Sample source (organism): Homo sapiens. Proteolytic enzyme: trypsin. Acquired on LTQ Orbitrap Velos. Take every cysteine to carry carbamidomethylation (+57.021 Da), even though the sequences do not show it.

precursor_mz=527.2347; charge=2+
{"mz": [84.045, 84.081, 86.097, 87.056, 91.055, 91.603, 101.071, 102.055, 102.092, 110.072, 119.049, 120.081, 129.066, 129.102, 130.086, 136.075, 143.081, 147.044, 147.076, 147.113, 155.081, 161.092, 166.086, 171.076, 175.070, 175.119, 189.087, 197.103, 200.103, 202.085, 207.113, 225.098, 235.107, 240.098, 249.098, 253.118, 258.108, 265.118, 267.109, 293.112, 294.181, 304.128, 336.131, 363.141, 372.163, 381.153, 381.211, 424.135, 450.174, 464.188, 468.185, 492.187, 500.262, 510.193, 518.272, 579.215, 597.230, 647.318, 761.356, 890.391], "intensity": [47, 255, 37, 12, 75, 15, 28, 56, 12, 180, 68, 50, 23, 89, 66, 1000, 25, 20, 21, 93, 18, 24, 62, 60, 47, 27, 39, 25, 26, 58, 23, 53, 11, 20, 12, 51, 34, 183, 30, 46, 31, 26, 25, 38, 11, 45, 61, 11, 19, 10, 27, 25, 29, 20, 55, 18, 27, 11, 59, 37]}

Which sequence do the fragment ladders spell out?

The neutral mass calculated from the precursor m/z 527.2347 and charge 2+ is 1052.455 Da.

y series | from C-terminus | start H2O + H+ (19.018):
y1 147.113: +128.095 = K
y2 294.181: +147.068 = F
y3 381.211: +87.030 = S
y4 518.272: +137.061 = H
y5 647.318: +129.046 = E
y6 761.356: +114.038 = N
y7 890.391: +129.035 = E
Gap between the last y ion and the whole peptide (MH+): 163.07 = Y

The spectrum is assigned to YENEHSFK, calculated mass 1052.456 Da.

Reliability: confident
Annotated peaks: 84.045 is immonium E-H2O; 84.081 is immonium K-NH3; 87.056 is immonium N; 102.055 is immonium E; 110.072 is immonium H; 120.081 is immonium F; 129.102 is y1-H2O; 130.086 is y1-NH3; 136.075 is immonium Y; 147.113 is y1; 197.103 is int. HS-CO; 207.113 is int. SF-CO; 225.098 is int. HS; 235.107 is int. SF; 249.098 is int. EH-H2O; 265.118 is a2; 267.109 is int. EH; 293.112 is b2; 294.181 is y2; 363.141 is int. NEH-H2O; 372.163 is int. HSF; 381.153 is int. NEH; 381.211 is y3; 468.185 is int. NEHS; 500.262 is y4-H2O; 510.193 is int. ENEH; 518.272 is y4; 647.318 is y5; 761.356 is y6; 890.391 is y7